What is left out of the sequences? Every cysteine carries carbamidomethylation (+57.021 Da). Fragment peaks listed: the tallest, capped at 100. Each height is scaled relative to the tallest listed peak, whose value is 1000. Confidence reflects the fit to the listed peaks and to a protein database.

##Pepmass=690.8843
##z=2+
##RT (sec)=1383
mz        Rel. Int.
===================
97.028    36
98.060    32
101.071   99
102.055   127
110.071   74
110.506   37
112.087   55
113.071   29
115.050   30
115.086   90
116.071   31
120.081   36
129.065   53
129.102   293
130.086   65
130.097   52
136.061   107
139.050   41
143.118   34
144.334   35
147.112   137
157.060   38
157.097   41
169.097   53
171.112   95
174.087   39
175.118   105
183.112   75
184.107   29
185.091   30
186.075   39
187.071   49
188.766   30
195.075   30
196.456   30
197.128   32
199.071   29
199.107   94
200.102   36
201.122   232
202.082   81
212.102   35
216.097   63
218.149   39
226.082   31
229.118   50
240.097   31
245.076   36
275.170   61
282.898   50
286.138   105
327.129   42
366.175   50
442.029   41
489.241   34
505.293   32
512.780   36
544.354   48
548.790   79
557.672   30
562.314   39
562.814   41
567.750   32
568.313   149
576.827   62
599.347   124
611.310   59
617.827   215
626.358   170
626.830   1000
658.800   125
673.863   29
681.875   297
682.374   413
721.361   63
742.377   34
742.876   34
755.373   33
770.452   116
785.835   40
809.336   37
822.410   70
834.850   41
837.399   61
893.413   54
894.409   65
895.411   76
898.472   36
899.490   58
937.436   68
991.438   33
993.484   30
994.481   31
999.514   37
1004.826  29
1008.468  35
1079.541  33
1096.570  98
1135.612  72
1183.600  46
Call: EVPREPEQLRK [98%]
Precursor mass error: +1.4 ppm
Bonds covered: 6 of 10
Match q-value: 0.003
Source protein: Heterogeneous nuclear ribonucleoprotein A1b (HNRNPA1L2, A0A671X7L2)
Taxon: Sparus aurata
Fragment ions: Imm-Q at 101.07, a1+ at 102.06, Imm-R-NH3 at 112.09, y1-H2O+ at 129.10, y1-NH3+ at 130.09, y1+ at 147.11, a2+ at 201.12, b2+ at 229.12, y4+ at 544.35, y9-NH3++ at 568.31, y9++ at 576.83, b5+ at 611.31, b10++ at 617.83, y10++ at 626.36, parent-H2O++ at 681.88, parent-NH3++ at 682.37, y6+ at 770.45, b7+ at 837.40, y7+ at 899.49, y9-NH3+ at 1135.61

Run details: Sample species: Sparus aurata. Recorded for this sample: material: skin mucus; treatment: hypoxia. Protease: trypsin. Mass spectrometer: Q Exactive.